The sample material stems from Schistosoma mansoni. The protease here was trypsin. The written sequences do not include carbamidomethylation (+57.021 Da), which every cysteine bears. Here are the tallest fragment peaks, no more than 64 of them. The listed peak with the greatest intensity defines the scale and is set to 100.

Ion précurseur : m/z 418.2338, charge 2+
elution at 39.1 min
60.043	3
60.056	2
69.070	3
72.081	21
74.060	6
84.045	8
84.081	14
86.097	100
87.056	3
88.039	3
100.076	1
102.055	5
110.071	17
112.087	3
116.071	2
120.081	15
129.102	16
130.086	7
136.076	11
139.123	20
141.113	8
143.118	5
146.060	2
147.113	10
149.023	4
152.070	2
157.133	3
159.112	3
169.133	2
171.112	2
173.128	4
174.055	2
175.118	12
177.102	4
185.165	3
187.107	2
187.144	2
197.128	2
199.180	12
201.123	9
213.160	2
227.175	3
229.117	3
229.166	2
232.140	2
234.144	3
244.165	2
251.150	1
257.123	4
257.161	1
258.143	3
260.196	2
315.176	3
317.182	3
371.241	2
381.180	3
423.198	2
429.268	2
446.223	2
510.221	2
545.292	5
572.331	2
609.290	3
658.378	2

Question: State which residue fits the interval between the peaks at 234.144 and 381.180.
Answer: Peak-to-peak difference 147.036; matches methionine (M) with oxidation, residue mass 147.035.

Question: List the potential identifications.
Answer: ILVEM[+15.9949]SK (confidence 0.99)

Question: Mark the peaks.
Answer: {"60.043": "S immonium", "72.081": "V immonium", "84.045": "E-H2O immonium", "84.081": "K-NH3 immonium", "86.097": "L/I immonium", "102.055": "E immonium", "129.102": "y1-H2O", "130.086": "y1-NH3", "147.113": "y1", "199.180": "a2", "227.175": "b2", "234.144": "y2", "317.182": "y3-CH4SO", "381.180": "y3", "446.223": "y4-CH4SO", "510.221": "y4", "545.292": "y5-CH4SO", "609.290": "y5", "658.378": "y6-CH4SO"}

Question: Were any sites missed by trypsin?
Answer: None were missed.

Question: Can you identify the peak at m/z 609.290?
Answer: You are looking at y5 at m/z 609.290, which corresponds to the last 5 residues (VEMSK), charge 1+.